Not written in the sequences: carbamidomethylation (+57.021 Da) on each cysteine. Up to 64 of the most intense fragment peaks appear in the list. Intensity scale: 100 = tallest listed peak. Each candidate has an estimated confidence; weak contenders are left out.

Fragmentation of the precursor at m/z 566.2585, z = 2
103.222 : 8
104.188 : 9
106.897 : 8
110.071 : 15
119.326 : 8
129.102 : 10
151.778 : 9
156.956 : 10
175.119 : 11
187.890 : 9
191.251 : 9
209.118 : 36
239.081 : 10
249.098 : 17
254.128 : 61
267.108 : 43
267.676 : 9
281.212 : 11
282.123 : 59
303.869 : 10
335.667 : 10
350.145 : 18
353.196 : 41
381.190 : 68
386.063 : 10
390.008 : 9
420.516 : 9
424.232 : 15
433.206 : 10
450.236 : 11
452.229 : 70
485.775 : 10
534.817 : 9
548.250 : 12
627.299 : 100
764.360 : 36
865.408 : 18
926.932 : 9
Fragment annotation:
175.119: y1 +R
627.299: y5
764.360: y6 +H
865.408: y7 +T
433.206: y7(2+)
267.108: b2 +EH
249.098: b2-H2O
350.145: b3-H2O
110.071: H immonium
Proposed sequence: EHTHPSMHR (prob. 0.98)
PTMs: none | Calculated monoisotopic mass: 1130.5040 Da | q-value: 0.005 | From protein: Son of sevenless homolog 1 (SOS1, Q07889) | Protein positions: 1313-1321 | Measured neutral mass: 1130.502 Da

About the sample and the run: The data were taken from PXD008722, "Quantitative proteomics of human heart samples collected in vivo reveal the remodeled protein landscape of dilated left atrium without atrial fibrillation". Derived from Homo sapiens. Digestion of the proteins employed trypsin. Mass spectrometer: Q Exactive. Fragmentation method: HCD.